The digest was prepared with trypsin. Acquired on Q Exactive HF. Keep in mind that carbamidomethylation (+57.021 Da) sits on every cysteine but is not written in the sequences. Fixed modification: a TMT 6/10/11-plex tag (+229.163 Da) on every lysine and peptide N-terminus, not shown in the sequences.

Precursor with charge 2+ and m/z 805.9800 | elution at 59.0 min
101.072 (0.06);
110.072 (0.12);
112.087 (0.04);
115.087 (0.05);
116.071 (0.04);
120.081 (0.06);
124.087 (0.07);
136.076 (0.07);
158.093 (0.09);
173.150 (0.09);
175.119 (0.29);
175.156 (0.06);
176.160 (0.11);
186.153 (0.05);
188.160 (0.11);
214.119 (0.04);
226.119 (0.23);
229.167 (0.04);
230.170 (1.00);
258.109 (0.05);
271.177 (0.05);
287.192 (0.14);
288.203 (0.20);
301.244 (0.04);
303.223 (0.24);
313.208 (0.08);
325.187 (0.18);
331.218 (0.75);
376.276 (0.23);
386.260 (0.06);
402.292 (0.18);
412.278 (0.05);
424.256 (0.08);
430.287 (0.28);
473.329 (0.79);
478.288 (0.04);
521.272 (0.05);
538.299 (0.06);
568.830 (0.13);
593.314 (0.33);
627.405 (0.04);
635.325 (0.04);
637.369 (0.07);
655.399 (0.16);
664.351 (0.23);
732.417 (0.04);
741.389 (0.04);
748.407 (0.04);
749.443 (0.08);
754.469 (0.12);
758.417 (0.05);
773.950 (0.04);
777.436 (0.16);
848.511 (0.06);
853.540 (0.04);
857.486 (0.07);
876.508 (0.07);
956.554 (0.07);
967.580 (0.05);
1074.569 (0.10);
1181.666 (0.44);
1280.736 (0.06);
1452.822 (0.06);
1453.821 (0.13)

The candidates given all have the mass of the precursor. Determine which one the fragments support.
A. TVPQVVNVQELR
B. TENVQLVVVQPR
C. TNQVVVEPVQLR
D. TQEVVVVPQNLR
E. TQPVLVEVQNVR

Candidate A.

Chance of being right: 99%
Assigned peaks: imm Q 101.072 | imm R-NH3 112.087 | y_1-NH3 158.093 | y_1 175.119 | tag ion 230.170 | y_2-NH3 271.177 | y_2 288.203 | a_1 303.223 | internal-VPQ 325.187 | b_1 331.218 | a_2 402.292 | b_2-H2O 412.278 | internal-VPQV 424.256 | b_2 430.287 | internal-PQVVN 538.299 | a_4 627.405 | internal-PQVVNV 637.369 | b_4 655.399 | y_6-NH3 741.389 | b_5 754.469 | y_6 758.417 | b_6 853.540 | y_7 857.486 | y_8 956.554 | b_7 967.580 | y_10 1181.666 | y_11 1280.736
Looks chimeric with: TFDAIVM(+15.99)DPK (2+, m/z 805.95): y_1 376.276 | y_2 473.329 | b_2 478.288 | b_3 593.314 | b_4 664.351 | b_5 777.436 | b_6 876.508